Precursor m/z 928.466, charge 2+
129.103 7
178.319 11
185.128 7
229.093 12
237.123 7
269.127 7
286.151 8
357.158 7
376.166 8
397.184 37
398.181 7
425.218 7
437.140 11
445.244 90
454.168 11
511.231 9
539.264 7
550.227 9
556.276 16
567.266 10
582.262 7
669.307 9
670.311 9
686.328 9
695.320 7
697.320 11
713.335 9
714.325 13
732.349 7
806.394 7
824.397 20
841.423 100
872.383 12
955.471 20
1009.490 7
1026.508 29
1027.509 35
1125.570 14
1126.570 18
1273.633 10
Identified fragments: y4 445.244, y8 841.423, y9 +N 955.471, y10 +A 1026.508, y11 +V 1125.570, b2 +IA 185.128, y1-H2O 129.103, y5-NH3 556.276, y6-NH3 670.311, y8-NH3 824.397, y10-NH3 1009.490, b6-NH3 567.266, b7-H2O 713.335, b7-NH3 714.325, int NN 229.093, int NPG 269.127, int NNF 376.166, int PGNQ 397.184, y10+i 1027.509, y11+i 1126.570
Candidates:
1) IAGNNNFVANPGNQPSNK, strong, 90%
Formula: C78H122N26O27
Theoretical neutral mass: 1854.8973 Da
Intensity explained: 73%
Bonds covered: 6 of 17
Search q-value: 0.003
Neutral mass: 1854.917 Da

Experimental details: Enzyme used for proteolysis: trypsin. The instrument in this experiment was Orbitrap Fusion Lumos; ions were fragmented by HCD.